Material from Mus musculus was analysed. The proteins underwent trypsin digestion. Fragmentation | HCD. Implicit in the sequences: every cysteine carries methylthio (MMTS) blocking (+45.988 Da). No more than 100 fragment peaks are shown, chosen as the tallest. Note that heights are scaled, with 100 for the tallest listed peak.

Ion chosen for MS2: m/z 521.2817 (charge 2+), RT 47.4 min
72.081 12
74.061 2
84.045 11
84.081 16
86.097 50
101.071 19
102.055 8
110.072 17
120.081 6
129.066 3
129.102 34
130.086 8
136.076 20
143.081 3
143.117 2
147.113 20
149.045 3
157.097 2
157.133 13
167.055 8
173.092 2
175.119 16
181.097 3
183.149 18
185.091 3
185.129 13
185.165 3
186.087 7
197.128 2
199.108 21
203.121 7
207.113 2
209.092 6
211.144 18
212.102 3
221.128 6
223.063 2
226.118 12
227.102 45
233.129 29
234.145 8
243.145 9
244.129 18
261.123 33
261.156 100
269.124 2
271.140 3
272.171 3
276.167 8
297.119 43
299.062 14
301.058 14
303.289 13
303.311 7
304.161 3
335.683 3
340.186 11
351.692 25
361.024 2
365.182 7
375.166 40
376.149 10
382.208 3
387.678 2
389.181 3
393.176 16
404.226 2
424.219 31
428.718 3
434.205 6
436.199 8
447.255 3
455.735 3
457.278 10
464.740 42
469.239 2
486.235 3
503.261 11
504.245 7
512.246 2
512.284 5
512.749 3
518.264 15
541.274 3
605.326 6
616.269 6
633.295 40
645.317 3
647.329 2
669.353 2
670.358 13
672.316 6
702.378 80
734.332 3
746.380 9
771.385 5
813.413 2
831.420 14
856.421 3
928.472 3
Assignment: LPEPSAAAASK
Certainty: 99%
Elemental formula: C45H76N12O16
Intensity explained: 31%
Bond coverage: 7 of 10
From protein: Msx2-interacting protein (Spen, Q62504)
Species: Mus musculus
Order not fixed by the main ion series: S5-A6
Peak assignments: {"immonium E-H2O": 84.045, "immonium K-NH3": 84.081, "immonium L/I": 86.097, "immonium E": 102.055, "y1-H2O": 129.102, "y1-NH3": 130.086, "y1": 147.113, "a2": 183.149, "b2": 211.144, "y2": 234.145, "b3": 340.186, "y8++": 351.692, "y5": 447.255, "y10-H2O++": 455.735, "y10++": 464.740, "internal PSAAAA": 469.239, "y7": 605.326, "y8": 702.378, "y9-H2O": 813.413, "y9": 831.420, "y10": 928.472}